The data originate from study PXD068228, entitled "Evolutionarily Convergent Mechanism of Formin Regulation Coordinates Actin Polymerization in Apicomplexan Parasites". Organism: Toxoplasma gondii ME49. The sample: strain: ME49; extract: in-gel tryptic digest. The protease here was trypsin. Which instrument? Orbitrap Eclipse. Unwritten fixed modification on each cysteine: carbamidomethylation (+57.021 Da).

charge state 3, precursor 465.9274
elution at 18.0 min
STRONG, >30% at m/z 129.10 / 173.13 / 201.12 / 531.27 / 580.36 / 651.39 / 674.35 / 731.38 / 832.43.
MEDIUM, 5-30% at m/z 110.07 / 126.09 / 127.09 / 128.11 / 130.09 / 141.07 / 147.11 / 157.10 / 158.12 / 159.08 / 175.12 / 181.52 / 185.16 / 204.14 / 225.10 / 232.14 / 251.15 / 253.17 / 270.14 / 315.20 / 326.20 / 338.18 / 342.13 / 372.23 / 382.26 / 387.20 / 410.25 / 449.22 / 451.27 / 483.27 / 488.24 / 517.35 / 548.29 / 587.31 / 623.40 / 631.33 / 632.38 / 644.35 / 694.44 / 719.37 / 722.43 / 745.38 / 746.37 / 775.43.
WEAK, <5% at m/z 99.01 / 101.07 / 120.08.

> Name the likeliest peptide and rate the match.
RPGVLGAASSQGPAK (99%)

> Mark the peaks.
{"Imm-Q": 101.07, "y1-H2O": 129.10, "y1-NH3": 130.09, "y1": 147.11, "y2-NH3": 201.12, "b5-H2O(2+)": 253.17, "y3": 315.20, "b7(2+)": 326.20, "y4": 372.23, "a4": 382.26, "b4": 410.25, "b6": 580.36, "y6": 587.31, "b7": 651.39, "y7": 674.35, "a8": 694.44, "b8": 722.43, "y8": 745.38}

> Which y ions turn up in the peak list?
y1, y3, y4, y6, y7 and y8.

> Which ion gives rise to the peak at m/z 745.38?
The signal at m/z 745.38 corresponds to y8, namely the last 8 residues (ASSQGPAK), charge 1+.